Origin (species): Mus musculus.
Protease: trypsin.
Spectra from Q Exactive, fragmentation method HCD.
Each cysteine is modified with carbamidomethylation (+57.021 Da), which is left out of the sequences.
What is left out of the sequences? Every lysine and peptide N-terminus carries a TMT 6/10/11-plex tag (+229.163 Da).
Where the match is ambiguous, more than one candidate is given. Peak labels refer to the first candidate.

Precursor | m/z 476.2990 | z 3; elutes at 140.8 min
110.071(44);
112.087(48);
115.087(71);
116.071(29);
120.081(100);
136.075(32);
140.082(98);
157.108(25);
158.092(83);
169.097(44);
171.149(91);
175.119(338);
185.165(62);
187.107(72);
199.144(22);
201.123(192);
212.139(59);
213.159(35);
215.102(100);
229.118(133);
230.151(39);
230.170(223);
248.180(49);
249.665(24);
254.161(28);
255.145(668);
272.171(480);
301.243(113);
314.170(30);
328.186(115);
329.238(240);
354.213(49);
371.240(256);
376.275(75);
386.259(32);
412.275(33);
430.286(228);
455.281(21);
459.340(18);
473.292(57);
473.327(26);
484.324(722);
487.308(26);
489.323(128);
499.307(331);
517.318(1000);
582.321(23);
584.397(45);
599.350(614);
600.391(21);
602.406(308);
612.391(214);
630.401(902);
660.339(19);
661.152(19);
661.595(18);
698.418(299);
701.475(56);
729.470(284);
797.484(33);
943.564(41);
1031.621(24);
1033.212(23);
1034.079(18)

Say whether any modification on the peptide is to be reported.
No modifications to list.

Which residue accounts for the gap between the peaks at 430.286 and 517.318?
The difference is 87.032, which corresponds to serine (S), residue mass 87.032.

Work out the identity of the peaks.
y1: 175.119
y2: 272.171
y3: 371.240
y4: 484.324
y5: 599.350
y6: 698.418
y7: 797.484
y9(2+): 499.307
b1: 329.238
b2: 430.286
b3: 517.318
b4: 630.401
b5: 729.470
b7: 943.564
y1-H2O: 157.108
y1-NH3: 158.092
y2-H2O: 254.161
y2-NH3: 255.145
y3-NH3: 354.213
y5-NH3: 582.321
b2-H2O: 412.275
b4-H2O: 612.391
a1: 301.243
a3: 489.323
a4: 602.406
a5: 701.475
int(VV-CO): 171.149
int(LV-CO): 185.165
int(VD-CO): 187.107
int(VV): 199.144
int(SL): 201.123
int(LV): 213.159
int(VD): 215.102
int(DI): 229.118
int(VVD): 314.170
int(VDI): 328.186
R-NH3 immonium: 112.087
tag ion: 230.170

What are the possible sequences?
VTSLVVDIVPR
Certainty: 0.99
Competing matches: -

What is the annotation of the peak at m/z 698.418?
The peak at m/z 698.418 is assigned to y6, which represents the last 6 residues (VDIVPR), charge 1+.

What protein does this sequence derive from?
Acylamino-acid-releasing enzyme (Apeh, Q8R146), residues 340 to 350.